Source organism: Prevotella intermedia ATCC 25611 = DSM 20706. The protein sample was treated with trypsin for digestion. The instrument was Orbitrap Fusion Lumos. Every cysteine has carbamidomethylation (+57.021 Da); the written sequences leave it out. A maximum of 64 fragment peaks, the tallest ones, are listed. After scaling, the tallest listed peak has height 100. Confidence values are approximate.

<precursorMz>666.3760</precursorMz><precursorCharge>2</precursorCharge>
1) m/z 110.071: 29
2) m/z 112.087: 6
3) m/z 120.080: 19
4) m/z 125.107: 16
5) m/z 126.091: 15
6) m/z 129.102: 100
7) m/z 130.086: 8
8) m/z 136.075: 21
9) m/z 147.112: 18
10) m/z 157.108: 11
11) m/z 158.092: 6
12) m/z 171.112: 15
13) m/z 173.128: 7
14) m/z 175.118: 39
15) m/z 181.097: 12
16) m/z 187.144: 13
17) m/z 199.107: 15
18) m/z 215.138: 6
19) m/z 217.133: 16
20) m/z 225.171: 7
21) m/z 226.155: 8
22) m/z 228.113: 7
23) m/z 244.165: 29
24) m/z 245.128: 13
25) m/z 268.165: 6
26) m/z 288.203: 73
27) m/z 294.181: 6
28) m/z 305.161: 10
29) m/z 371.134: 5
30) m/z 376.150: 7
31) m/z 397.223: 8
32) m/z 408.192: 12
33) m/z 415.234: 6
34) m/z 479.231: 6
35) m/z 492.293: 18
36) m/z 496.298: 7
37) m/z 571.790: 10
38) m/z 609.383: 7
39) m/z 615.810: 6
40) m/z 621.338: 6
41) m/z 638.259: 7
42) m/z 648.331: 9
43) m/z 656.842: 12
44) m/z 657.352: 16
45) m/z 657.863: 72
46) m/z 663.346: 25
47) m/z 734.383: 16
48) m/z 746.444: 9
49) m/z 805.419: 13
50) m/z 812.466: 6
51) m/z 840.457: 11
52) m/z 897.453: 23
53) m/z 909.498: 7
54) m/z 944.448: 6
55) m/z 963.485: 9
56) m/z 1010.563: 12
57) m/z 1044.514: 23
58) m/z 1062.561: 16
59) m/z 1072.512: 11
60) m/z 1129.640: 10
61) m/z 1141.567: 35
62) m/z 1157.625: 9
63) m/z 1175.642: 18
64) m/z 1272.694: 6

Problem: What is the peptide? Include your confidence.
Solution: RIVSAPSEGLFR [confident]

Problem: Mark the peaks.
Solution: immonium R-NH3 112.087, immonium F 120.080, y1-H2O+ 157.108, y1-NH3+ 158.092, y1+ 175.118, y2-NH3+ 305.161, y4+ 492.293, y5+ 621.338, p-NH3++ 657.863, y7+ 805.419, a8+ 812.466, b8+ 840.457, y9+ 963.485, b10+ 1010.563, y10+ 1062.561, a11+ 1129.640, b11+ 1157.625, y11+ 1175.642

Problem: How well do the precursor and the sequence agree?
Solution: The calculated m/z equals 666.3751; accordingly, the error equals +1.3 ppm.

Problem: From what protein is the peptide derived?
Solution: transketolase (CTM62_02205, A0A2D3L546), residues 587 to 598 (other genes whose proteins hold it: 11).

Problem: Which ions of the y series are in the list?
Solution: y1, y4, y5, y7, y9, y10 and y11.

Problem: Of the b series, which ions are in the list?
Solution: b8, b10 and b11.